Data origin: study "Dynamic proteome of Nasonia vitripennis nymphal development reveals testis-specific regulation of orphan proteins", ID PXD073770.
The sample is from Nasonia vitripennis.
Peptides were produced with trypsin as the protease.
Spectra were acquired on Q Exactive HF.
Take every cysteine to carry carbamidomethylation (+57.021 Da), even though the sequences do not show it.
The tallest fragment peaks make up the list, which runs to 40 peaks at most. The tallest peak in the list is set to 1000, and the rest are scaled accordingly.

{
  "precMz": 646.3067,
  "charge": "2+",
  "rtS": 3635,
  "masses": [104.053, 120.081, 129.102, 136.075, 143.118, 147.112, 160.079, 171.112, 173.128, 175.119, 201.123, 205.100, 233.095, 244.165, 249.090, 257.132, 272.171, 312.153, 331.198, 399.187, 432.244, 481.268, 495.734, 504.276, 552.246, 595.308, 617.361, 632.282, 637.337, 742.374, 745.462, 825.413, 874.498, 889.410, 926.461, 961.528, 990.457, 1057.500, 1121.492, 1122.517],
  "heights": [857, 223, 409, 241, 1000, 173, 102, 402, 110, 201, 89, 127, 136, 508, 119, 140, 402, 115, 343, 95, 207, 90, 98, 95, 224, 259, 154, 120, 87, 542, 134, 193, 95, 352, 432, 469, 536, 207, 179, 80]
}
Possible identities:
* GLMTM[Oxidation]FYTSPK (very high, 99%)
PTMs: oxidation on M5
Chemical formula: C58H90N12O17S2
Calculated mass: 1290.5988 Da
Precursor mass error: +0.0 ppm
Explained intensity: 75%
Cleavages seen: 9 of 10
Source protein: CUB domain-containing protein (100123346, A0A7M7G9Y2)
Position in protein: 130-140
Species: Nasonia vitripennis
Peak annotations:
147.112: y1 +K
244.165: y2 +P
331.198: y3 +S
432.244: y4 +T
595.308: y5 +Y
742.374: y6 +F
889.410: y7 +M[Oxidation]
990.457: y8 +T
495.734: y8²⁺
1121.492: y9 +M
171.112: b2 +GL
129.102: y1-H2O
825.413: y7-CH4SO
926.461: y8-CH4SO
1057.500: y9-CH4SO
552.246: y9-H2O²⁺
143.118: a2
205.100: internal MT-CO
233.095: internal MT
249.090: internal TM[Oxidation]
104.053: imm. M
120.081: imm. F
136.075: imm. Y